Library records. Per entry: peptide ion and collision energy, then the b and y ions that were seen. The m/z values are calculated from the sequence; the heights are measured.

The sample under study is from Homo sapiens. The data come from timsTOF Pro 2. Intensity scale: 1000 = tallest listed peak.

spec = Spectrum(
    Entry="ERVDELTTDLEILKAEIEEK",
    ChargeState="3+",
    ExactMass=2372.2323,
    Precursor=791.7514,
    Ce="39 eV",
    x=np.array([718.36, 276.16, 846.46, 1049.55, 500.25, 707.86, 1059.50, 944.47]),
    rel_int=np.array([1000, 809, 627, 627, 582, 563, 391, 309]),
    assignment=["y6", "y2", "y7", "b18++", "b4", "b12++", "b9", "b8"]
)

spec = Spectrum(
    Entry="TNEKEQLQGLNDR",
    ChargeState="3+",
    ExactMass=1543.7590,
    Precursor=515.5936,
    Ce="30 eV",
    x=np.array([574.29, 422.21, 404.19, 301.64, 722.36, 843.42, 365.67, 600.82, 1072.54, 665.34, 602.28, 517.27, 345.14, 702.35, 815.44, 943.50, 730.34]),
    rel_int=np.array([1000, 992, 952, 839, 839, 831, 814, 750, 734, 693, 605, 516, 476, 419, 419, 403, 314]),
    assignment=["y5", "b7++", "y3", "b5++", "y12++", "b7", "b6++", "y10++", "y9", "y11++", "b5", "y4", "b3", "y6", "y7", "y8", "b6"]
)

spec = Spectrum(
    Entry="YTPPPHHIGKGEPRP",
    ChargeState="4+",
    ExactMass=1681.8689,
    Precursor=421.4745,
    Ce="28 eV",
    x=np.array([990.55, 369.22, 495.78, 555.29, 612.83, 661.36, 683.38, 853.49, 740.40, 556.28]),
    rel_int=np.array([1000, 927, 927, 927, 829, 667, 634, 593, 382, 301]),
    assignment=["y9", "y3", "y9++", "y5", "y11++", "y12++", "y6", "y8", "y7", "b5"]
)

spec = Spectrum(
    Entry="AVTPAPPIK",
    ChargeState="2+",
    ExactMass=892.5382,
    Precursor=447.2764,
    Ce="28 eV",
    x=np.array([454.30, 357.25, 622.39, 525.34, 537.30, 723.44, 634.36]),
    rel_int=np.array([1000, 831, 766, 573, 460, 387, 169]),
    assignment=["y4", "y3", "y6", "y5", "b6", "y7", "b7"]
)

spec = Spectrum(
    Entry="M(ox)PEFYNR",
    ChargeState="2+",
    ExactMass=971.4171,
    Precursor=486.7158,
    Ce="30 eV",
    x=np.array([599.29, 825.39, 452.23, 728.34, 289.16, 374.14]),
    rel_int=np.array([1000, 740, 725, 527, 450, 145]),
    assignment=["y4", "y6", "y3", "y5", "y2", "b3"]
)

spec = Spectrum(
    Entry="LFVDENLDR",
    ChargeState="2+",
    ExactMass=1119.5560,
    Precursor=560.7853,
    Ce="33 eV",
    x=np.array([860.41, 761.34, 261.16, 1007.48, 517.27, 360.23, 646.32, 403.23, 290.15, 604.30]),
    rel_int=np.array([1000, 765, 397, 309, 279, 255, 230, 225, 172, 44]),
    assignment=["y7", "y6", "b2", "y8", "y4", "b3", "y5", "y3", "y2", "b5"]
)

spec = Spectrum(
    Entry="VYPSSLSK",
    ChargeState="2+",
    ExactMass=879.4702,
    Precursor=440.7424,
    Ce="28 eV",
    x=np.array([618.35, 521.29, 534.26, 347.23, 434.26, 234.14, 647.34, 781.41]),
    rel_int=np.array([1000, 408, 197, 182, 167, 151, 123, 69]),
    assignment=["y6", "y5", "b5", "y3", "y4", "y2", "b6", "y7"]
)